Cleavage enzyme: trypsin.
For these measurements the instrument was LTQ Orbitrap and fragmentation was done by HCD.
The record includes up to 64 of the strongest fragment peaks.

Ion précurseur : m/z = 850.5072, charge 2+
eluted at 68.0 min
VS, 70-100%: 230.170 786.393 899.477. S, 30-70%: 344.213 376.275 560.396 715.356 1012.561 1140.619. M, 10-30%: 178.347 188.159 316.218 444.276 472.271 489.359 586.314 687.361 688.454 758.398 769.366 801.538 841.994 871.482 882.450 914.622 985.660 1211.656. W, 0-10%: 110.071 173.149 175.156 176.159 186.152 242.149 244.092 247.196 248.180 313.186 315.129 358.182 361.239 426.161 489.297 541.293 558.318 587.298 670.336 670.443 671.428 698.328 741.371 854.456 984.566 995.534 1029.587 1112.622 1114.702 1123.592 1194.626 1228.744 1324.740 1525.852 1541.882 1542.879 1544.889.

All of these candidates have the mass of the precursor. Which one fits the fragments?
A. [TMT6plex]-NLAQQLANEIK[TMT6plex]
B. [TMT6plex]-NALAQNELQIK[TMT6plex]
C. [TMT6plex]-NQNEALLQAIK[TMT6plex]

C = [TMT6plex]-NQNEALLQAIK[TMT6plex]. The counts of b and y ions that match are 5 for A, 5 for B and 19 for C.

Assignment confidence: 0.99
Assignments:
whole tag 230.170
int. LQ 242.149
int. NE 244.092
int. LQA 313.186
int. NEA 315.129
a1 316.218
b1 344.213
y1 376.275
a2 444.276
b2 472.271
y2 489.359
a3 558.318
y3 560.396
b3 586.314
y4-18 670.443
y4-17 671.428
a4 687.361
y4 688.454
b4-17 698.328
b4 715.356
a5 758.398
b5-17 769.366
b5 786.393
y5 801.538
parent-17^2+ 841.994
a6 871.482
b6-17 882.450
b6 899.477
y6 914.622
a7 984.566
y7 985.660
b7-17 995.534
b7 1012.561
a8 1112.622
y8 1114.702
b8-17 1123.592
b8 1140.619
b9-17 1194.626
b9 1211.656
y9 1228.744
b10 1324.740